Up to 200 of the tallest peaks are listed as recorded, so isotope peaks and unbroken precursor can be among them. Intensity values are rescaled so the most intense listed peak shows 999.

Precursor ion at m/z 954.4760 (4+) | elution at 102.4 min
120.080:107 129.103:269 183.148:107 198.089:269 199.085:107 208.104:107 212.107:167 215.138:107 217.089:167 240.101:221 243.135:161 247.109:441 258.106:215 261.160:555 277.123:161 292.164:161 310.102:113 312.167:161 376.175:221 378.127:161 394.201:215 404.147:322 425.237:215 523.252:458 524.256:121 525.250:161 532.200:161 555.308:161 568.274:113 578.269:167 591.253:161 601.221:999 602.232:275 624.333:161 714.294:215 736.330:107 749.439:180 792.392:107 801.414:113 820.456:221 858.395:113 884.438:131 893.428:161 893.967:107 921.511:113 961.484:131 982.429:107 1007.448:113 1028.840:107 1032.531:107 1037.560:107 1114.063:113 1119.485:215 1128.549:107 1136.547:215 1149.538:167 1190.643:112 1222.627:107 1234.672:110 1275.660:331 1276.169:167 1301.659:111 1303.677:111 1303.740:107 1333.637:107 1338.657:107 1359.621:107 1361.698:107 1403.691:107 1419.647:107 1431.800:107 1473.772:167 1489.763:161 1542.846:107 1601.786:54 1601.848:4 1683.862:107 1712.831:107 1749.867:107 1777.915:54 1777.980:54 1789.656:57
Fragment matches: 120.08 imm(F); 129.10 y1-H2O; 247.11 a2; 261.16 y2; 404.15 b3; 523.25 y4; 524.26 y4 13C; 532.20 b4; 568.27 PNIDQ internal; 601.22 b5-H2O; 820.46 y7; 1119.49 b9-H2O; 1190.64 y10; 1275.66 y22^2+; 1276.17 y22^2+ 13C; 1303.74 y11; 1431.80 y12; 1683.86 y14
Peptide call: [Gln->pyro-Glu]-QYEQSIIEYKPNIDQLEGDHQLIQEALIFDNK (probable, 90%)
Modified residues: cyclisation to pyroglutamate on the N-terminus
Molecular formula: C171H260N42O57
Mass error: +0.3 ppm
Intensity explained: 36%
Cleavages seen: 10 of 31
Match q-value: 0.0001
Precursor neutral mass: 3813.875 Da
Residues whose order the peaks leave open: Q1-E3, S5-K10, P11-G18, D19-H20, I23-E25, A26-I28, F29-D30, N31-K32

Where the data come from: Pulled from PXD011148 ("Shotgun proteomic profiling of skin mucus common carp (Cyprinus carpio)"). Source organism: Cyprinus carpio. Sample details: material: skin mucus; treatment: Ichthyophthirius multifiliis exposure by cohabitation; time: 1 day post-exposure; group: exposed 1 day. Digestion protease: trypsin. Data acquired on TripleTOF 5600.